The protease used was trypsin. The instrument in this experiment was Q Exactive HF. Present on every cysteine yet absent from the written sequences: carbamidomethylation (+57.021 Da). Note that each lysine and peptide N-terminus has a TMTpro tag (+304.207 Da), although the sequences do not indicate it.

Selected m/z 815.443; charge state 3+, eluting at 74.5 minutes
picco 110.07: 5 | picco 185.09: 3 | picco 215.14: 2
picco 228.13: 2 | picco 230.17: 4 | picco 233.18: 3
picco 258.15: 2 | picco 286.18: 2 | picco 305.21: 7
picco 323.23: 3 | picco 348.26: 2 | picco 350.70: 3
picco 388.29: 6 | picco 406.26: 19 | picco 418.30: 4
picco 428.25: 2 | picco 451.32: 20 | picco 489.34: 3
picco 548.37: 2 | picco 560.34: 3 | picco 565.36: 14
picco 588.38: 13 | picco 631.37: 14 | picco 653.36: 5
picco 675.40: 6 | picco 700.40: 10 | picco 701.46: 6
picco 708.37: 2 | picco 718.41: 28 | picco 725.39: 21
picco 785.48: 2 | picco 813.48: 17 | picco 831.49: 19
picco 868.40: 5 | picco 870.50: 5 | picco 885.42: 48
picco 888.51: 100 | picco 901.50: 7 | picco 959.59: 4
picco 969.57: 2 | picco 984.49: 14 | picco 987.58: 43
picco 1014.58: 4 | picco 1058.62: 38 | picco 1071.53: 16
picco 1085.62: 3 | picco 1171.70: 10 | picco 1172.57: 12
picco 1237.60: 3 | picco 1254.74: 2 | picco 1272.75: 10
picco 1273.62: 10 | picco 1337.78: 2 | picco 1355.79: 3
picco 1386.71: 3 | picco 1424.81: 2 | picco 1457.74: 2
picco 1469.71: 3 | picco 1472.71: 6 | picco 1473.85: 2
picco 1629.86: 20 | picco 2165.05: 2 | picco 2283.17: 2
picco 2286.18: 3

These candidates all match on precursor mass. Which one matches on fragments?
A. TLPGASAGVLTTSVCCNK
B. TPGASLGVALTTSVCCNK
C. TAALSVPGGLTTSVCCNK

B
The matched b and y ions number 14 for A, 20 for B and 13 for C.

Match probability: 99%
What each peak is:
* 215.14 = int LT
* 228.13 = int GVA
* 258.15 = int SLG
* 286.18 = int ALT
* 305.21 = cleaved tag
* 406.26 = b(1)
* 451.32 = y(1)
* 560.34 = b(3)
* 565.36 = y(2)
* 631.37 = b(4)
* 700.40 = b(5)-18
* 708.37 = y(3)-17
* 718.41 = b(5)
* 725.39 = y(3)
* 813.48 = b(6)-18
* 831.49 = b(6)
* 868.40 = y(4)-17
* 870.50 = b(7)-18
* 885.42 = y(4)
* 888.51 = b(7)
* 959.59 = a(8)
* 969.57 = b(8)-18
* 984.49 = y(5)
* 987.58 = b(8)
* 1058.62 = b(9)
* 1071.53 = y(6)
* 1171.70 = b(10)
* 1172.57 = y(7)
* 1254.74 = b(11)-18
* 1272.75 = b(11)
* 1273.62 = y(8)
* 1355.79 = b(12)-18
* 1386.71 = y(9)
* 1457.74 = y(10)